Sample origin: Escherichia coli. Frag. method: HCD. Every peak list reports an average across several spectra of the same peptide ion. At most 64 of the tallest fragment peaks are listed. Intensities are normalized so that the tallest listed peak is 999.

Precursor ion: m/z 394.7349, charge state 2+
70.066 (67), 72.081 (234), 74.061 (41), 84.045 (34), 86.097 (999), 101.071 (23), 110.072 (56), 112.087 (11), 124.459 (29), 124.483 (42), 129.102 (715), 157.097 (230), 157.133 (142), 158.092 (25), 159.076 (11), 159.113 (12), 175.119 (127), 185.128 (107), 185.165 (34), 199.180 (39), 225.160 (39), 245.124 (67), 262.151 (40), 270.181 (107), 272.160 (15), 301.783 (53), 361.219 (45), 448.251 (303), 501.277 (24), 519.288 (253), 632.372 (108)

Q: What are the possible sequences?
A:
1) GVLASVSR, probability 99%

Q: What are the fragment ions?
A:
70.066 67 ?
72.081 234 immonium V
74.061 41 ?
84.045 34 ?
86.097 999 immonium L/I
101.071 23 ?
110.072 56 ?
112.087 11 immonium R-NH3
124.459 29 ?
124.483 42 ?
129.102 715 a2
157.097 230 b2
157.133 142 internal LA-CO
158.092 25 y1-NH3
159.076 11 internal AS
159.113 12 ?
175.119 127 y1
185.128 107 internal LA
185.165 34 ?
199.180 39 ?
225.160 39 ?
245.124 67 y2-NH3
262.151 40 y2
270.181 107 b3
272.160 15 internal LAS
301.783 53 ?
361.219 45 y3
448.251 303 y4
501.277 24 y5-H2O
519.288 253 y5
632.372 108 y6